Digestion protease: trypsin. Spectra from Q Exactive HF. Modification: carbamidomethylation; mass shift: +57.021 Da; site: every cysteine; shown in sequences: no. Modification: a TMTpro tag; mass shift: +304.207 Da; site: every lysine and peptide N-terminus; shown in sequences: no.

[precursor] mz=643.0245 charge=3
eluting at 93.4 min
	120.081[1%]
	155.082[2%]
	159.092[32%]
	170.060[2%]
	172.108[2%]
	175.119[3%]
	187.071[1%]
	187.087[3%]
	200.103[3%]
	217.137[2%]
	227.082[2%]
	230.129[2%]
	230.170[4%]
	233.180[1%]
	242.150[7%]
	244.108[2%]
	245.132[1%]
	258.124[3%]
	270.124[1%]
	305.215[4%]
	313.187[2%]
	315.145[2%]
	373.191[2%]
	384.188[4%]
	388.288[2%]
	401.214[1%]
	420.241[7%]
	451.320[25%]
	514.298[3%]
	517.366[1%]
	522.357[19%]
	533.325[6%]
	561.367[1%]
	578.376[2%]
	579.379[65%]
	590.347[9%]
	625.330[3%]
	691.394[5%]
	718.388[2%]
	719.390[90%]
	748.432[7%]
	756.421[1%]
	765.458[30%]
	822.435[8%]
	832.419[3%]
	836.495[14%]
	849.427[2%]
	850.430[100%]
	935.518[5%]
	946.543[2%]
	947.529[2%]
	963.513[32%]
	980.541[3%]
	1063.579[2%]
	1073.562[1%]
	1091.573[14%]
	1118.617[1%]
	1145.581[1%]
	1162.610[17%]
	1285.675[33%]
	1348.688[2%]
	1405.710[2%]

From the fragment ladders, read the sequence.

From precursor m/z 643.0245 and charge 3+, the neutral mass comes to 1926.052 Da.

The y-ion series, read from the C-terminus, with a start of 19.018 (water plus a proton):
y1 451.320: +432.302 = K(+304.21)
y2 522.357: +71.037 = A
y3 579.379: +57.022 = G
y4 765.458: +186.079 = W
y5 836.495: +71.037 = A
Gap from the last y ion to MH+: 1090.56 = a stretch of undetermined residues

Here is the b series, read from the N-terminus and starting from a proton (1.007):
b1 420.241: +419.234 = D with the terminal +304.21
b2 533.325: +113.084 = L/I
b3 590.347: +57.022 = G
b4 719.390: +129.043 = E
b5 850.430: +131.040 = M
b6 963.513: +113.083 = L/I
b7 1091.573: +128.060 = Q
b8 1162.610: +71.037 = A
b9 1348.688: +186.078 = W
b10 1405.710: +57.022 = G
Final b -> MH+ less water: 503.34 = a mass that would fit A + K(+304.21)

The assignment is DLGEMLQAWGAK, and calculation gives its mass as 1926.053 Da. The mass differences alone cannot distinguish L from I.

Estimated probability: 99%
Explained peaks:
* 850.430 = b5
* 719.390 = b4
* 579.379 = y3
* 159.092 = W immonium
* 963.513 = b6
* 765.458 = y4
* 451.320 = y1
* 522.357 = y2
* 1162.610 = b8
* 1091.573 = b7
* 836.495 = y5
* 590.347 = b3
* 822.435 = a5
* 420.241 = b1
* 242.150 = int. LQ
* 748.432 = y4-NH3
* 533.325 = b2
* 691.394 = a4
* 935.518 = a6
* 305.215 = whole tag
* 832.419 = b5-H2O
* 200.103 = int. QA
* 258.124 = int. AW
* 947.529 = y6-NH3
* 1063.579 = a7
* 172.108 = int. QA-CO
* 1405.710 = b10
* 1348.688 = b9
* 230.129 = int. AW-CO
* 217.137 = int. ML-CO
* 315.145 = int. AWG
* 373.191 = int. MLQ
* 244.108 = int. WG
* 313.187 = int. LQA
* 1145.581 = b8-NH3
* 245.132 = int. ML
* 187.071 = int. GE
* 561.367 = y3-H2O
* 1073.562 = b7-H2O